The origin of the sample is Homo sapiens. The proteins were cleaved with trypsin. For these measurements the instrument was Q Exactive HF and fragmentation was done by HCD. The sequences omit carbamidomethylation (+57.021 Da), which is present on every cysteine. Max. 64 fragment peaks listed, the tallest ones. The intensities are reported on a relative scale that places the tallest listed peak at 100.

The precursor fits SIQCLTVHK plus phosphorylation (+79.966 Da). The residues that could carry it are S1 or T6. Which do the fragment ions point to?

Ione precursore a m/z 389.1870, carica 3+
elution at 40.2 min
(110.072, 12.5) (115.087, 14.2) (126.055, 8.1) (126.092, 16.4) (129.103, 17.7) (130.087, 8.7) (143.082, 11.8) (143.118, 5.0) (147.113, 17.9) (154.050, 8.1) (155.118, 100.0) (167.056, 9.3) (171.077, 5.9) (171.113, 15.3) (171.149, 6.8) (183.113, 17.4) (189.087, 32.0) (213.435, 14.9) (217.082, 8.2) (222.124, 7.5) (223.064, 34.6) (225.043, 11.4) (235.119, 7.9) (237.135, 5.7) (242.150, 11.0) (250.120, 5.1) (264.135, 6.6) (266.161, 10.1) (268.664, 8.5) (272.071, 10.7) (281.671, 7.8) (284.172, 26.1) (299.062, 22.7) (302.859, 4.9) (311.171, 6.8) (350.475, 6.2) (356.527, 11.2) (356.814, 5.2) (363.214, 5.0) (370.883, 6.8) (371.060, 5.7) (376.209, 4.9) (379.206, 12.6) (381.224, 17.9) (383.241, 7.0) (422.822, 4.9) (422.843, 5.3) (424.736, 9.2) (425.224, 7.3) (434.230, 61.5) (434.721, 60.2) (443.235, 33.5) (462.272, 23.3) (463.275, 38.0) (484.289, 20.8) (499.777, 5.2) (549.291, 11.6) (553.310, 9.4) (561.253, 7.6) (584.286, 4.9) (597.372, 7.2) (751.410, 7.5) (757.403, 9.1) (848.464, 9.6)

Assigned site S1: S(ph)IQCLTVHK. Compatible with y6++ at 379.206, y7++ at 443.235 and y4+ at 484.289: S1. Not compatible: T6.

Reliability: 0.99
Fragment annotation:
110.07  imm. H
129.10  y1-H2O+
130.09  y1-NH3+
147.11  y1+
183.11  b2-H3PO4+
266.16  y2-H2O+
284.17  y2+
311.17  b3-H3PO4+
356.53  p-H3PO4+++
379.21  y6++
383.24  y3+
434.23  y7-H2O++
434.72  y7-NH3++
443.24  y7++
484.29  y4+
499.78  y8++
584.29  b5-H3PO4+
597.37  y5+
757.40  y6+